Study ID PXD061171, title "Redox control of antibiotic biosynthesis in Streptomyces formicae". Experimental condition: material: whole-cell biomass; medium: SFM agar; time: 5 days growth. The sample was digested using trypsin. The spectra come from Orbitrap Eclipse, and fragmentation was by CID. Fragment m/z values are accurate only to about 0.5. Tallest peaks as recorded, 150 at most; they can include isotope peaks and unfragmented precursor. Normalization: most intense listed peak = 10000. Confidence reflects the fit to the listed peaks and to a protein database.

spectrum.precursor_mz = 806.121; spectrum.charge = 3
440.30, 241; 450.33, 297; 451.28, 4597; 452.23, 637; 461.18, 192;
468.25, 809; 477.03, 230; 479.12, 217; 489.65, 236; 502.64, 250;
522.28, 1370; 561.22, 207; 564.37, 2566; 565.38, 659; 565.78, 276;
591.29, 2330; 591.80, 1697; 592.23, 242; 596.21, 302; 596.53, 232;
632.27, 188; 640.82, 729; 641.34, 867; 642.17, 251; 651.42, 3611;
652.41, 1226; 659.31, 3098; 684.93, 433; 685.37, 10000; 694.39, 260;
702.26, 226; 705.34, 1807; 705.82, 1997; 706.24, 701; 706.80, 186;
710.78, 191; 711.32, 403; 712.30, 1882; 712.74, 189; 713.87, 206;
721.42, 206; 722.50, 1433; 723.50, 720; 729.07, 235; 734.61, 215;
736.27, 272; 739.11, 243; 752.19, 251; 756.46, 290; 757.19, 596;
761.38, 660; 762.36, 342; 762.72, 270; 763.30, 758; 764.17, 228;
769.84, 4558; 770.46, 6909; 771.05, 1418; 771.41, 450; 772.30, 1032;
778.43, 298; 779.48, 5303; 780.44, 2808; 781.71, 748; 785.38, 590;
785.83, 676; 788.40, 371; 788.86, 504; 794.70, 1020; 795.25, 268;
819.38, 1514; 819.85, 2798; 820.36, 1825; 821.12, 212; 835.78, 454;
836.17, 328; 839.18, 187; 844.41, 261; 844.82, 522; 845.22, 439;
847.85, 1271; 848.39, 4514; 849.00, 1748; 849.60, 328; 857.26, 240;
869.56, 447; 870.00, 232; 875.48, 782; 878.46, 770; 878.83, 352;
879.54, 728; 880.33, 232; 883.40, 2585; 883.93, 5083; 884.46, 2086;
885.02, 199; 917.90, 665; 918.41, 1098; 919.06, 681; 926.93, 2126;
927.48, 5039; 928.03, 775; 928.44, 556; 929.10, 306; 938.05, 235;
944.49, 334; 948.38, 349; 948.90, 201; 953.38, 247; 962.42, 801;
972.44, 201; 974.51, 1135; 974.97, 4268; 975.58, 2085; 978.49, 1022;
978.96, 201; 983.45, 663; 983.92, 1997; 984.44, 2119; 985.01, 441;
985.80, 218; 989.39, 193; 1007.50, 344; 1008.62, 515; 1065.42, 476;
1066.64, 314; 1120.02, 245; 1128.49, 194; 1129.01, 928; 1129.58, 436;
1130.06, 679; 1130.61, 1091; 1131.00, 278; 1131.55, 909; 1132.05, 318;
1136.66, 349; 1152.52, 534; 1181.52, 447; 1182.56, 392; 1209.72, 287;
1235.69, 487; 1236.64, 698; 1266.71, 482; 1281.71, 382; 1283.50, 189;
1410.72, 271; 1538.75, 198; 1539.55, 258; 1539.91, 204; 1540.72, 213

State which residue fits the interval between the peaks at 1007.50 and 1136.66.
The match is glutamate (E): gap 129.16, residue mass 129.04.

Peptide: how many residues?
Number of residues: 16.

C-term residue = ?
Lysine [K].

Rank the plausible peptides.
[TMTpro]-RTVYELDVEEVGASLK[TMTpro]
Assignment confidence: 0.99

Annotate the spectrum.
- 451.28: y1
- 452.23: y1 isotope
- 564.37: y2
- 565.38: y2 isotope
- 591.29: b7^2+
- 641.34: b8^2+
- 651.42: y3
- 652.41: y3 isotope
- 705.82: b9^2+
- 722.50: y4
- 723.50: y4 isotope
- 769.84: b10^2+
- 779.48: y5
- 780.44: y5 isotope
- 819.85: b11^2+
- 848.39: b12^2+
- 883.93: b13^2+
- 927.48: b14^2+
- 974.51: b15-H2O^2+
- 978.49: y15^2+
- 983.92: b15^2+
- 1007.50: y7
- 1136.66: y8
- 1235.69: y9
- 1538.75: b10

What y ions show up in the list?
y1, y2, y3, y4, y5, y7, y8, y9 and y15.

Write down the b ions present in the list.
b7, b8, b9, b10, b11, b12, b13, b14 and b15.

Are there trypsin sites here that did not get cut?
It contains 1, located after R1.